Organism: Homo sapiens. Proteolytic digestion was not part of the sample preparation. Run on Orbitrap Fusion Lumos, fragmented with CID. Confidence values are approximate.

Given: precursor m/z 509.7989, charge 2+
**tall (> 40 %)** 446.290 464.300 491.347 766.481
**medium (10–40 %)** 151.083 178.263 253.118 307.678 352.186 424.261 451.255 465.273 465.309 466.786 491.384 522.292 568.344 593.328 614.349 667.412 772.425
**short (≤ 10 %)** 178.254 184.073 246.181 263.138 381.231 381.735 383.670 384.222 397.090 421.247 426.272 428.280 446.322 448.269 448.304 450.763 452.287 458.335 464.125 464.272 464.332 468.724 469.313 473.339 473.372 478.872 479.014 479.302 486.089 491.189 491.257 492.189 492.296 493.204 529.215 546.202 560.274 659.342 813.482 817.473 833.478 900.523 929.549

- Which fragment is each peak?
  253.118 y2
352.186 y3
451.255 y4
522.292 y5
593.328 y6
426.272 b5
568.344 b7
667.412 b8
766.481 b9
929.549 b10
479.302 b6-H2O

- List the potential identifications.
  VLAAAAAVVYA, probability 0.99

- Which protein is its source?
  Ciliary neurotrophic factor receptor subunit alpha (CNTFR, P26992), residues 12 to 22.

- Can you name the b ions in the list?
  b5, b7, b8, b9 and b10.